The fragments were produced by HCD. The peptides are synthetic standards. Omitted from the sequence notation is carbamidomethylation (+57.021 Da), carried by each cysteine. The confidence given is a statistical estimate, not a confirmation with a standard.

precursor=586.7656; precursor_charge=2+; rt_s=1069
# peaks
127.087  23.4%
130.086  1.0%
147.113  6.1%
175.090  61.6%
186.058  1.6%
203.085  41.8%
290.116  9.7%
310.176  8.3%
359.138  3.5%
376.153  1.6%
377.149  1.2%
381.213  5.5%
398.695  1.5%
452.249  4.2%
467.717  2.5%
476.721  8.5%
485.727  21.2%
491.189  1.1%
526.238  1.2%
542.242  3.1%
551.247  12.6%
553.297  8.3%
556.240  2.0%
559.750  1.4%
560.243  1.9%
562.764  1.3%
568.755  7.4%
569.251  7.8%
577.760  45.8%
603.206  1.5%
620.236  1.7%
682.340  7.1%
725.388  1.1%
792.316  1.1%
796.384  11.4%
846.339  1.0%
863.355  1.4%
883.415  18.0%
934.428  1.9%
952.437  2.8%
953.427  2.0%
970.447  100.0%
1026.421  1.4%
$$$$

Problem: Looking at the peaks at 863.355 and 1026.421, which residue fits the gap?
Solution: Peak-to-peak difference 163.066; matches tyrosine (Y), residue mass 163.063.

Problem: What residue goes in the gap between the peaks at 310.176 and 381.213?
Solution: The two peaks differ by 71.037; this matches alanine (A), residue mass 71.037.

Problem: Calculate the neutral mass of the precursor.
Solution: In daltons, 1171.517, from (m/z − 1.00728) × 2.

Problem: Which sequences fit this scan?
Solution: AMSSNETAAYK, probability 0.99

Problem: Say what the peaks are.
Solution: y(1)-NH3 at 130.09, y(1) at 147.11, a(2) at 175.09, b(2) at 203.09, b(3) at 290.12, y(2) at 310.18, b(4)-H2O at 359.14, b(4) at 377.15, y(3) at 381.21, y(7)(2+) at 398.70, y(4) at 452.25, y(9)-H2O(2+) at 476.72, y(9)(2+) at 485.73, b(5) at 491.19, y(10)-H2O(2+) at 542.24, y(10)(2+) at 551.25, y(5) at 553.30, parent-H2O(2+) at 577.76, b(6)-NH3 at 603.21, b(6) at 620.24, y(6) at 682.34, b(8) at 792.32, y(7) at 796.38, b(9) at 863.36, y(8) at 883.42, y(9)-H2O at 952.44, y(9)-NH3 at 953.43, y(9) at 970.45, b(10) at 1026.42

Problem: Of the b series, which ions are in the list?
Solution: b2, b3, b4, b5, b6, b8, b9 and b10.